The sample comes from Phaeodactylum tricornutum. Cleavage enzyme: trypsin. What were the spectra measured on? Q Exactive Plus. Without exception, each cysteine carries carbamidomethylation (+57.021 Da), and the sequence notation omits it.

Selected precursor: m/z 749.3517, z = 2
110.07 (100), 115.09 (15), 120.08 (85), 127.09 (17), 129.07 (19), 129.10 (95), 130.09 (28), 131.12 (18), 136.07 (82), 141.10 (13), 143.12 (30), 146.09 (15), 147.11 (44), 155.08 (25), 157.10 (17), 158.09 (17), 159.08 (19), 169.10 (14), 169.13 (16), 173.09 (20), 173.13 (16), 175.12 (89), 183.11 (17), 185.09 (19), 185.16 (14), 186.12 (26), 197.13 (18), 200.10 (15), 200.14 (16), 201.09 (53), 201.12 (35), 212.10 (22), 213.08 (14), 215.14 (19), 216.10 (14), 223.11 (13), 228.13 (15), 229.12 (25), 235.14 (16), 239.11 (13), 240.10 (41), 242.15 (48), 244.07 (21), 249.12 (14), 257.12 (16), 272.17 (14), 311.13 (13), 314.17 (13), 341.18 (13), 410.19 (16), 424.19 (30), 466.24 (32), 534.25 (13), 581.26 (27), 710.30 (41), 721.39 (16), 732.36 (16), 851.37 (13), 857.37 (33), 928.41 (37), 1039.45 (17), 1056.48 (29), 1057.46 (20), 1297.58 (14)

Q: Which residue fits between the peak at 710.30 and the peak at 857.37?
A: They sit 147.07 apart, and that matches phenylalanine (F) (residue mass 147.07).

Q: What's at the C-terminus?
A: R, arginine.

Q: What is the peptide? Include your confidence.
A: AEIQQAFEDYQR - confident, 99%

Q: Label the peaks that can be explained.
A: 120.08: immonium F; 136.07: immonium Y; 158.09: y(1)-NH3; 173.09: a(2); 175.12: y(1); 201.09: b(2); 314.17: b(3); 466.24: y(3); 581.26: y(4); 710.30: y(5); 857.37: y(6); 928.41: y(7); 1039.45: y(8)-NH3; 1056.48: y(8)

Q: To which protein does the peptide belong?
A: Pirin (PTTT1_LOCUS55333, A0A8J9TG91), residues 299 to 310.

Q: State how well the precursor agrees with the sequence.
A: Compared with the calculated m/z (749.3521), the error amounts to -0.5 ppm.

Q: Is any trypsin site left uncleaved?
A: Zero missed sites.